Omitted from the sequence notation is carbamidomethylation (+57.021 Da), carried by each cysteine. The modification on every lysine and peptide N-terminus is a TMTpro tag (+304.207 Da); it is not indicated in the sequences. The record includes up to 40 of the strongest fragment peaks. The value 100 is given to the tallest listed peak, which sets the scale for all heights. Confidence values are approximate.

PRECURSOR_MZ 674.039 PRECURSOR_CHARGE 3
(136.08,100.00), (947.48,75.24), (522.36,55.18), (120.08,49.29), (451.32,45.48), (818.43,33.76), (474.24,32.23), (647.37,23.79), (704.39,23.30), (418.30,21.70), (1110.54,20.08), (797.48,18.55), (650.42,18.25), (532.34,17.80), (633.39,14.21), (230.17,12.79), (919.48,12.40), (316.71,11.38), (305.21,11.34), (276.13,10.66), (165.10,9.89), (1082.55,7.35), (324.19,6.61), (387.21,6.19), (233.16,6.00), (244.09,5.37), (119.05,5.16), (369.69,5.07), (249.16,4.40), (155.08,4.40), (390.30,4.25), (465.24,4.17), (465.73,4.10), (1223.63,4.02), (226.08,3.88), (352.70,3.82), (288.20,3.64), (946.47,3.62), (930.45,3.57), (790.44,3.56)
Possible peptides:
1) LNDGNEYLFQAK | 0.99
Calculated mass: 2019.0922 Da
Share of listed intensity explained: 83%
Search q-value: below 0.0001
Source protein: Spectrin beta chain, non-erythrocytic 1 (SPTBN1, Q01082)
Protein positions: 2279-2290
Protein's organism: Homo sapiens
Measured neutral mass: 2019.095 Da
Residues the ladder does not order: none
Fragment matches: F immonium = 120.08; Y immonium = 136.08; int NE-H2O = 226.08; int NE = 244.09; int FQ = 276.13; tag ion = 305.21; a1 = 390.30; b1 = 418.30; y1 = 451.32; y2 = 522.36; b2 = 532.34; y3-NH3 = 633.39; b3 = 647.37; y3 = 650.42; b4 = 704.39; a5 = 790.44; y4 = 797.48; b5 = 818.43; a6 = 919.48; b6-NH3 = 930.45; b6 = 947.48; a7 = 1082.55; b7 = 1110.54; b8 = 1223.63

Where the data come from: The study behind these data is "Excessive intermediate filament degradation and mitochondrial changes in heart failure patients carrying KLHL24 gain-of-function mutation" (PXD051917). Organism of origin: Homo sapiens. Proteolysis was carried out with trypsin. Run on Orbitrap Exploris 480, fragmented with HCD.